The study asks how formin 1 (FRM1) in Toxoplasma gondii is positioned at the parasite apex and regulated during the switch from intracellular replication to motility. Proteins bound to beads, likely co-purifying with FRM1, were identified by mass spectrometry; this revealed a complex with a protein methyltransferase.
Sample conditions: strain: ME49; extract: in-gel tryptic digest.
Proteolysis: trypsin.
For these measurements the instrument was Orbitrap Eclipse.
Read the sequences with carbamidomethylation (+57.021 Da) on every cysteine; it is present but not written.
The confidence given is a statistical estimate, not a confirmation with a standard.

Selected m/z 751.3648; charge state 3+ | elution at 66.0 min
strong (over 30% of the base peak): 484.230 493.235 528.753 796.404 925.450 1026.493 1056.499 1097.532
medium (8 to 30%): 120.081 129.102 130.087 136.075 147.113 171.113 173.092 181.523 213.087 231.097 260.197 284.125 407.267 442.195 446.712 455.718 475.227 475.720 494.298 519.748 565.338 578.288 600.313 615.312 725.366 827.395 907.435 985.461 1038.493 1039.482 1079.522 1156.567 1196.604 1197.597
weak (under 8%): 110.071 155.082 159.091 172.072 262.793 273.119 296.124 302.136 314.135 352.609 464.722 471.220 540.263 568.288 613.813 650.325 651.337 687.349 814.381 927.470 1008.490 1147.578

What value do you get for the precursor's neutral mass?
2251.073 Da, calculated as (m/z − 1.00728) × 3.

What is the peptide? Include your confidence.
* NGTKVDPDTGAVATEACASFLK (prob. 99%)

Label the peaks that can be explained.
147.113 is y1, 260.197 is y2, 407.267 is y3, 494.298 is y4, 565.338 is y5, 725.366 is y6, 796.404 is y7, 925.450 is y8, 1026.493 is y9, 1097.532 is y10, 1196.604 is y11, 172.072 is b2, 273.119 is b3, 615.312 is b6, 827.395 is b8, 464.722 is b9^2, 985.461 is b10, 493.235 is b10^2, 1056.499 is b11, 528.753 is b11^2, 578.288 is b12^2, 613.813 is b13^2, 129.102 is y1-H2O, 130.087 is y1-NH3, 907.435 is y8-H2O, 1008.490 is y9-H2O, 1079.522 is y10-H2O, 540.263 is y10-H2O^2, 455.718 is b9-H2O^2, 484.230 is b10-H2O^2, 1038.493 is b11-H2O, 1039.482 is b11-NH3, 519.748 is b11-H2O^2, 155.082 is internal AT-H2O, 171.113 is internal AV, 173.092 is internal AT, 213.087 is internal DP, 231.097 is internal TE, 284.125 is internal ATE-H2O, 296.124 is internal PDT-H2O, 302.136 is internal ATE, 314.135 is internal PDT, 442.195 is internal PDTGA, 120.081 is imm(F), 1197.597 is y11 isotope

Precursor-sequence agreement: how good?
-2.9 ppm, based on a calculated m/z of 751.3670.

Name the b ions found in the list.
b2, b3, b6, b8, b9, b10, b11, b12 and b13.

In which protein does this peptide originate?
Uncharacterized protein (TGME49_206480, A0A125YZ97), residues 179 to 200.

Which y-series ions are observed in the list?
y1, y2, y3, y4, y5, y6, y7, y8, y9, y10 and y11.